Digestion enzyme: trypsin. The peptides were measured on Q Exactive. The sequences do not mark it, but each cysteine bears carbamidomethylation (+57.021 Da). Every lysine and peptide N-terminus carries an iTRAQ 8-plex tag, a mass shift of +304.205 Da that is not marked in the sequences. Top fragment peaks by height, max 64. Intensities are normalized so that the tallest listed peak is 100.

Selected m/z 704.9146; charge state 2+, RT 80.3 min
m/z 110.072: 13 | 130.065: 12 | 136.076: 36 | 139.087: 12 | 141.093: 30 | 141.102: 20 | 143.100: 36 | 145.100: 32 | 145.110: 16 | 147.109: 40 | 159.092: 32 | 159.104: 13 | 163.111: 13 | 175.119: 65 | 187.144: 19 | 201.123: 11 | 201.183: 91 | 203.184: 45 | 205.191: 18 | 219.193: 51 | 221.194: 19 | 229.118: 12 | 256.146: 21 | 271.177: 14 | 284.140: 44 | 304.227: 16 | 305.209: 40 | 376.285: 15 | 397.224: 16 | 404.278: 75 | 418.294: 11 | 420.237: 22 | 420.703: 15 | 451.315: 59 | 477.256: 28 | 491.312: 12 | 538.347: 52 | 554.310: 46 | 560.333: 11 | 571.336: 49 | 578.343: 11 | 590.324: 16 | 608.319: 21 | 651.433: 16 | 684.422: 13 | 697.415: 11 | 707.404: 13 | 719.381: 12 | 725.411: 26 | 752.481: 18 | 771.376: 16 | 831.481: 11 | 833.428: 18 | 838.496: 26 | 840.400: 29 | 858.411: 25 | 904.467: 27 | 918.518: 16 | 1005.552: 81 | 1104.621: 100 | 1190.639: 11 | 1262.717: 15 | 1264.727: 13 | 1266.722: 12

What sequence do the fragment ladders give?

For precursor m/z 704.9146 and charge 2+: neutral mass 1407.815 Da.

y series | from C-terminus | start H2O + H+ (19.018):
y1 175.119: +156.101 = R
y(n) 571.336: +396.217 = residues left unassigned
y(n) 684.422: +113.086 = L/I
y(n) 831.481: +147.059 = F
y(n) 918.518: +87.037 = S
y(n) 1005.552: +87.034 = S
The whole peptide (MH+) lies 403.27 above the last y ion, matching V with the terminal +304.21

b series (read from the N-terminus; start 1.007, a proton):
b1 404.278: +403.271 = V with the terminal +304.21
b2 491.312: +87.034 = S
b3 578.343: +87.031 = S
b4 725.411: +147.068 = F
b5 838.496: +113.085 = L/I

Reading, N- to C-terminus: VSSFL{396.217}R (unresolved stretches are given as masses). L is written for L/I.

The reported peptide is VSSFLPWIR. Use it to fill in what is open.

PWI weighs 396.216, for the gap of 396.217.
Its calculated mass is 1407.818 Da, and the precursor gives 1407.815.

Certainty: very high
Fragment ions: y8 = 1005.552, b1 = 404.278, y1 = 175.119, y4 = 571.336, y4-NH3 = 554.310, immonium W = 159.092, b4 = 725.411, b5 = 838.496, y7 = 918.518, int. LPW = 397.224, a1 = 376.285, y2-NH3 = 271.177, b4-H2O = 707.404, y5 = 684.422, b2 = 491.312, a4 = 697.415, b3-H2O = 560.333, b3 = 578.343, y6 = 831.481